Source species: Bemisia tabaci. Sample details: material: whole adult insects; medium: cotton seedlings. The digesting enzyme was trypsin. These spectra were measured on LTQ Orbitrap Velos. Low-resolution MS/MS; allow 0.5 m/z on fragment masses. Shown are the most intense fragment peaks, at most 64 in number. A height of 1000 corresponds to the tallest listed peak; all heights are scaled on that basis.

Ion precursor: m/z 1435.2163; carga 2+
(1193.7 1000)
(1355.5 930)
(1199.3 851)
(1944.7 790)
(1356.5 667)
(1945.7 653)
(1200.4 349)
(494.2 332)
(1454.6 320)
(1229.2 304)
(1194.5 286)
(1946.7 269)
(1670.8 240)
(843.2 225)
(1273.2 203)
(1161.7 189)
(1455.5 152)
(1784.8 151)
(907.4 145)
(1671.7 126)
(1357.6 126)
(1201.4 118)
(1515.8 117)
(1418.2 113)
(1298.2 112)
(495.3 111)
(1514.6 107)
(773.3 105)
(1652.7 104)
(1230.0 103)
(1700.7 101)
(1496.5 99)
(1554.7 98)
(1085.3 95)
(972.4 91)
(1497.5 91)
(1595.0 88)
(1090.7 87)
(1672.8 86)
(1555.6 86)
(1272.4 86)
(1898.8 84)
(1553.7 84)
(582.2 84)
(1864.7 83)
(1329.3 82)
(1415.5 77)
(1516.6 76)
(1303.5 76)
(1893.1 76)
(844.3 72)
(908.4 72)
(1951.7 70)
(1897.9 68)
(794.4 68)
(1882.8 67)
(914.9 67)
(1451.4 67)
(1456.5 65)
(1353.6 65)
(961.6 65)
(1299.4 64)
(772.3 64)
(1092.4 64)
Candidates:
1. VIISAPSADAPM[+15.9949]FVVGVNLEAYDPSYK: confident
Modified residues: oxidation on M12 | Chemical formula: C131H201N29O41S | Precursor mass error: -2.6 ppm | Explained intensity: 74% | Cleavages seen: 15 of 26 | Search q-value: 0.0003 | Protein match: Glyceraldehyde-3-phosphate dehydrogenase (BEMITA_LOCUS8177, M9V879) | Position in protein: 116-142 | Organism: Bemisia tabaci
Interpreted peaks: 494.2: y(4), 495.3: y(4) isotope, 772.3: y(6), 843.2: y(7), 844.3: y(7) isotope, 907.4: b(10)-H2O, 908.4: b(10)-H2O isotope, 972.4: y(8), 1085.3: y(9), 1092.4: y(20)-H2O++, 1193.7: y(22)++, 1199.3: y(10), 1200.4: y(10) isotope, 1229.2: y(23)++, 1272.4: y(24)++, 1329.3: y(25)++, 1355.5: y(12), 1356.5: y(12) isotope, 1415.5: b(14), 1454.6: y(13), 1455.5: y(13) isotope, 1496.5: b(15)-H2O, 1497.5: b(15)-H2O isotope, 1514.6: b(15), 1515.8: b(15) isotope, 1553.7: y(14), 1652.7: b(17)-H2O, 1670.8: b(17), 1671.7: b(17) isotope, 1700.7: y(15), 1784.8: b(18), 1897.9: b(19), 1898.8: b(19) isotope, 1944.7: y(17), 1945.7: y(17) isotope